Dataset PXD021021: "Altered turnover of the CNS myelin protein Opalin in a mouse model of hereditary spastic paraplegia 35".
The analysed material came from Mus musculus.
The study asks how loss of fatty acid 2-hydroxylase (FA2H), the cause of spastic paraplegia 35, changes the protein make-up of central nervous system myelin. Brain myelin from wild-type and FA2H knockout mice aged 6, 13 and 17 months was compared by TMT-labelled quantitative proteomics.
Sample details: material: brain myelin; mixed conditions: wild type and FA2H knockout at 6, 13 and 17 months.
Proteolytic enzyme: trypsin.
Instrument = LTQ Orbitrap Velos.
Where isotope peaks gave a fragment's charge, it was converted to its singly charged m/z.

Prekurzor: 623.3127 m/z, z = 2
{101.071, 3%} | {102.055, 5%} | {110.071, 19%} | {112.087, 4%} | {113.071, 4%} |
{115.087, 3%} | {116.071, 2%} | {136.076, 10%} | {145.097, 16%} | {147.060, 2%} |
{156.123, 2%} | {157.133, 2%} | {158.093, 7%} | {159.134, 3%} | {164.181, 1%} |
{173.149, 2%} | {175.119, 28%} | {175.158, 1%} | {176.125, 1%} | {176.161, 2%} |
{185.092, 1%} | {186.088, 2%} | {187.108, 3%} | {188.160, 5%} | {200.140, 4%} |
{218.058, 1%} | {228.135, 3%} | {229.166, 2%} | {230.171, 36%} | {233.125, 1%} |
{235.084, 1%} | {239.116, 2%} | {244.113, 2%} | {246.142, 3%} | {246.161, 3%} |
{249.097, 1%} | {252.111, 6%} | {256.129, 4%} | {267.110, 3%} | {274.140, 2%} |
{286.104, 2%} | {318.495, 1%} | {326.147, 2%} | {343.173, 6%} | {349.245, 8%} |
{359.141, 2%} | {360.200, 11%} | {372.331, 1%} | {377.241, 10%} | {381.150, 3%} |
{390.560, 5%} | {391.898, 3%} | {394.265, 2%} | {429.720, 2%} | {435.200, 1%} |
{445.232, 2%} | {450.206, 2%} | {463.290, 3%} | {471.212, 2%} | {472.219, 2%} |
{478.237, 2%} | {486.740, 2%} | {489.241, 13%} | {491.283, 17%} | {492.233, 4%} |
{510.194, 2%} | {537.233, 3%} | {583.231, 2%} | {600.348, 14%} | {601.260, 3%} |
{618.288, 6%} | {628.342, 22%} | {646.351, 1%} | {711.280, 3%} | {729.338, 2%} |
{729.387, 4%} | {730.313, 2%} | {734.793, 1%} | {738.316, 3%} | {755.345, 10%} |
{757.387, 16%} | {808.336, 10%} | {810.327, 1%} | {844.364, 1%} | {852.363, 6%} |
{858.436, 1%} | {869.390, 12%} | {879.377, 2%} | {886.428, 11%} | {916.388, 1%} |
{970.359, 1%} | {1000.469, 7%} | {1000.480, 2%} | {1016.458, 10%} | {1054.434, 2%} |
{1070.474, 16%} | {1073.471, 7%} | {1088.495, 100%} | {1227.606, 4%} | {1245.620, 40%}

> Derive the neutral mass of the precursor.
That works out to 1244.611 Da: (m/z − 1.00728) × 2.

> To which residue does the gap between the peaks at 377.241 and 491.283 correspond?
Between the peaks lies a gap of 114.042, matching asparagine (N), for which the residue mass is 114.043.

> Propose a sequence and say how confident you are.
[+229.1629]-FNHEENAR
Assignment confidence: near certain

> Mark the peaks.
m/z 175.12: y1
m/z 360.20: y3
m/z 489.24: y4
m/z 618.29: y5
m/z 755.35: y6
m/z 869.39: y7
m/z 435.20: y7(2+)
m/z 377.24: b1
m/z 491.28: b2
m/z 628.34: b3
m/z 757.39: b4
m/z 886.43: b5
m/z 1000.47: b6
m/z 158.09: y1-17
m/z 343.17: y3-17
m/z 472.22: y4-17
m/z 601.26: y5-17
m/z 738.32: y6-17
m/z 852.36: y7-17
m/z 349.25: a1
m/z 463.29: a2
m/z 600.35: a3
m/z 729.39: a4
m/z 858.44: a5
m/z 1245.62: precursor
m/z 381.15: internal NHE
m/z 510.19: internal NHEE
m/z 102.06: imm(E)
m/z 110.07: imm(H)
m/z 112.09: imm(R-17)
m/z 230.17: intact tag

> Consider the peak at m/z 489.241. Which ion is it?
That's y4 at m/z 489.241, in other words the last 4 residues (ENAR), charge 1+.